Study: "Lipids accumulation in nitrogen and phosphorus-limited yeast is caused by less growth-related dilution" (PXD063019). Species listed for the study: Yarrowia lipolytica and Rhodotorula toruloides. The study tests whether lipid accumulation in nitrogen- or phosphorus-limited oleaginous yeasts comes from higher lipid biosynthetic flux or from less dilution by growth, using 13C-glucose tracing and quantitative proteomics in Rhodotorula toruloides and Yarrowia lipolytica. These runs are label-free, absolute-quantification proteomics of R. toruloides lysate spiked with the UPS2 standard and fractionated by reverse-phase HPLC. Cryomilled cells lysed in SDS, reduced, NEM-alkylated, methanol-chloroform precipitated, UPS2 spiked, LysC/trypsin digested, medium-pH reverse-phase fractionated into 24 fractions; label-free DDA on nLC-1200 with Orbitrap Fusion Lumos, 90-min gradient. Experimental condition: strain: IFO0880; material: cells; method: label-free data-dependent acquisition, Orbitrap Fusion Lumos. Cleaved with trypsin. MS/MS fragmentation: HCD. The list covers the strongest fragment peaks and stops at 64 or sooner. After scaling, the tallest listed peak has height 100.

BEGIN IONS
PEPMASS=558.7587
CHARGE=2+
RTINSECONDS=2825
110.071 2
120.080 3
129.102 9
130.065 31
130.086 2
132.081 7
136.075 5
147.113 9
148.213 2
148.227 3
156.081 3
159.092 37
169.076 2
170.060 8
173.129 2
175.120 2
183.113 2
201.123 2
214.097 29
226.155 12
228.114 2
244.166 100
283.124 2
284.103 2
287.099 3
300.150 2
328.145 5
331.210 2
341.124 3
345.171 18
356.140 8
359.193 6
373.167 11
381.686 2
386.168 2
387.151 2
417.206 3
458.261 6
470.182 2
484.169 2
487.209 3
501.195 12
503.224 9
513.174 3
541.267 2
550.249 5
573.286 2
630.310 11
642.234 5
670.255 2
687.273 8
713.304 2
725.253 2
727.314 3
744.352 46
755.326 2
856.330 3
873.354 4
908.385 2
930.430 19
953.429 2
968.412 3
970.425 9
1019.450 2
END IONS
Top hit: WWNGDVDPK [very high]
Modified residues: none; Molecular formula: C52H69N13O15; Share of listed intensity explained: 62%; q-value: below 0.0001; Precursor neutral mass: 1115.503 Da; Specificity: one end was not made by the enzyme
Identified fragments: 244.166 y2, 744.352 y7, 159.092 Imm-W, 930.430 y8, 345.171 a2, 226.155 y2-H2O, 373.167 b2, 630.310 y6, 147.113 y1, 129.102 y1-H2O, 359.193 y3, 458.261 y4, 550.249 prec-NH3++, 642.234 b5-NH3, 873.354 b7, 856.330 b7-NH3, 287.099 NGD internal, 487.209 b3, 130.086 y1-NH3, 470.182 b3-NH3, 387.151 GDVD internal, 386.168 NGDV internal, 573.286 y5